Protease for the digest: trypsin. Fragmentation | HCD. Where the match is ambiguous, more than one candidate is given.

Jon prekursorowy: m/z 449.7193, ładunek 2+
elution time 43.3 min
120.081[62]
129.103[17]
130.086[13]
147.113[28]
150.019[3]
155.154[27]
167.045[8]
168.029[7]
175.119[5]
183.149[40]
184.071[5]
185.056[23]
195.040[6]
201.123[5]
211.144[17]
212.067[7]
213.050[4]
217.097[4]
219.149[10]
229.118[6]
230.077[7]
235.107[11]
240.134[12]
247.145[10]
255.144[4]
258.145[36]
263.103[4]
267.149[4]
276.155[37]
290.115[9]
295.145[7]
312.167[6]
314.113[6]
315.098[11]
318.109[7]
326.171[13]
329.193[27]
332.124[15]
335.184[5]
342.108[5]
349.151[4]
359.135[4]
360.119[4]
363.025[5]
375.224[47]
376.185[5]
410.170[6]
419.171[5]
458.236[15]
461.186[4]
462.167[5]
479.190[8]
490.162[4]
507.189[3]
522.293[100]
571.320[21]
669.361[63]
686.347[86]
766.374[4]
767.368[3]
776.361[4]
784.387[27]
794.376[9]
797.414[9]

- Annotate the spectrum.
  147.11 y1 +K; 276.16 y2 +E; 375.22 y3 +V; 522.29 y4 +F; 669.36 y5 +F; 335.18 y5++; 784.39 y6 +N(deam); 230.08 b2 +NN(deam); 129.10 y1-H2O; 130.09 y1-NH3; 258.15 y2-H2O; 766.37 y6-H2O; 767.37 y6-NH3; 212.07 b2-H2O; 213.05 b2-NH3; 359.14 b3-H2O; 360.12 b3-NH3; 507.19 b4-NH3; 349.15 a3; 201.12 internal VE-CO; 219.15 internal FV-CO; 229.12 internal VE; 235.11 internal N(deam)F-CO; 247.15 internal FV; 263.10 internal N(deam)F; 267.15 internal FF-CO; 295.15 internal FF; 376.19 internal FVE; 410.17 internal N(deam)FF; 120.08 immonium F

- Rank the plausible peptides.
  NN(deam)FFVEK (0.95)